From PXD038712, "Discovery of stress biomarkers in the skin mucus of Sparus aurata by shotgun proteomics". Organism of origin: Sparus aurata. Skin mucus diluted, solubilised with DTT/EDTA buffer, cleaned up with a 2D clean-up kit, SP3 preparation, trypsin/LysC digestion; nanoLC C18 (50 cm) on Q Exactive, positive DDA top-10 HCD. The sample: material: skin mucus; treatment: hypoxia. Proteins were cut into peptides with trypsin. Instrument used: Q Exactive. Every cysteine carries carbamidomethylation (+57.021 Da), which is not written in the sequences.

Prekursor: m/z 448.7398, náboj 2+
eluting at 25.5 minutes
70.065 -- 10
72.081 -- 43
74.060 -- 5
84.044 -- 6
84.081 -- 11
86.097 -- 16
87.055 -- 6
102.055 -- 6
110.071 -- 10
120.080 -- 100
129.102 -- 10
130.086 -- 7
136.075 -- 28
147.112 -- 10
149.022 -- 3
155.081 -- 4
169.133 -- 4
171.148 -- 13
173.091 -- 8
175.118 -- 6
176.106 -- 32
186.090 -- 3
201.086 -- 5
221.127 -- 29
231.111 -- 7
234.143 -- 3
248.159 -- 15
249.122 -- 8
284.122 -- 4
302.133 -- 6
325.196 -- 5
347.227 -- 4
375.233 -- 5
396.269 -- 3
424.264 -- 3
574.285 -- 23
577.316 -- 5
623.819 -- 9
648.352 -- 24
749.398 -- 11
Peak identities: y1 (147.112), y2 (248.159), y3 (347.227), y5 (577.316), y6 (648.352), y7 (749.398), b2 (249.122), y1-H2O (129.102), y1-NH3 (130.086), b2-H2O (231.111), a2 (221.127), internal-TA-H2O (155.081), internal-TA (173.091), internal-AE (201.086), internal-TAE-H2O (284.122), internal-TAE (302.133), immonium V (72.081), immonium T (74.060), immonium E-H2O (84.044), immonium K-NH3 (84.081), immonium E (102.055), immonium F (120.080)
Candidates, best first: {"FTAETVTK": "very strong, 99%"}
Mods: none | Formula: C40H65N9O14 | Cleavages seen: 6 of 7 | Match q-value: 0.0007 | Residues the ladder does not order: E4-T5